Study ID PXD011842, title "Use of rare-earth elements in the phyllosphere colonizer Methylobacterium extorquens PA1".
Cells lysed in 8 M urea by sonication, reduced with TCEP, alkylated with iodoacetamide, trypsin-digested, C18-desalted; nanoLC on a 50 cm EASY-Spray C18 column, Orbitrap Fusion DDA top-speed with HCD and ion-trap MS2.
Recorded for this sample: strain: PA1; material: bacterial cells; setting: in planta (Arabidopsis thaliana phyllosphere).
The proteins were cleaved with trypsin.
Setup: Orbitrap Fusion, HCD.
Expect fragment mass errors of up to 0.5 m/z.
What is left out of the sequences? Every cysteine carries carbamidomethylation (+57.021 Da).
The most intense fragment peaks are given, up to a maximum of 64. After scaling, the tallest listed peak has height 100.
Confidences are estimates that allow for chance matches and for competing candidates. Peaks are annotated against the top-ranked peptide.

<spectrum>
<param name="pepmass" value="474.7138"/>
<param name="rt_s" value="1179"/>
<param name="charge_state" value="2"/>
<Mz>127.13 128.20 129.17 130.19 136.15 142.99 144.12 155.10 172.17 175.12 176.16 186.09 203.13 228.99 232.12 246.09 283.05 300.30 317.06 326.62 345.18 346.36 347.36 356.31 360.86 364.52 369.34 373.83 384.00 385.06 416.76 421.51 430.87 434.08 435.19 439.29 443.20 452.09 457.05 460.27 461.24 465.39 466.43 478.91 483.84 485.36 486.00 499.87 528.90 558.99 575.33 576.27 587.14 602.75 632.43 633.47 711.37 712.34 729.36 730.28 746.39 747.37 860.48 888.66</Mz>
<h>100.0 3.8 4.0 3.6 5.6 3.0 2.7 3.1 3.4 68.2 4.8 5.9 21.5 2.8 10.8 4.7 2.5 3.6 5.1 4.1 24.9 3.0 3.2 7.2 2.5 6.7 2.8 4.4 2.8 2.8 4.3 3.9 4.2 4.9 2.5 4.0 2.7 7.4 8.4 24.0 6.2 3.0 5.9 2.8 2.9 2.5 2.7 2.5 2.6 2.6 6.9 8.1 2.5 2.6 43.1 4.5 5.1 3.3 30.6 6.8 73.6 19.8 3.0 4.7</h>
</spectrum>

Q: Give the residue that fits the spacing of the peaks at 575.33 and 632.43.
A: Measured gap 57.10 versus residue mass 57.02: a match to glycine (G).

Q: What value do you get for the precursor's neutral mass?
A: With 1.00728 as the proton mass, (m/z − 1.00728) × 2 = 947.413 Da.

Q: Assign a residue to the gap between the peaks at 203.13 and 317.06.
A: The spacing of 113.93 matches asparagine (N), whose residue mass is 114.04.

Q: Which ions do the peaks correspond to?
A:
175.12 → y1 or a2
203.13 → b2
232.12 → y2
317.06 → b3
345.18 → y3
443.20 → y4-NH3
460.27 → y4
575.33 → y5
576.27 → a6
587.14 → b6-NH3
632.43 → y6
633.47 → y6 iso1
729.36 → y7-NH3
730.28 → y7-NH3 iso1
746.39 → y7
747.37 → y7 iso1

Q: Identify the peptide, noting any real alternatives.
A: AMNGDDLGR 99%

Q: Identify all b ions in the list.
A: b2 and b3.

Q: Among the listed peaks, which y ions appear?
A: y2, y3, y4, y5, y6 and y7.

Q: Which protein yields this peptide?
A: PRC-barrel domain protein (TK0001_2618, A0A2N9AQ00), residues 124 to 132; number of other genes with the same peptide: 2.

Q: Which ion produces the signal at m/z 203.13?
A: Ion: b2. m/z: 203.13. Corresponds to the first 2 residues (AM), charge 1+.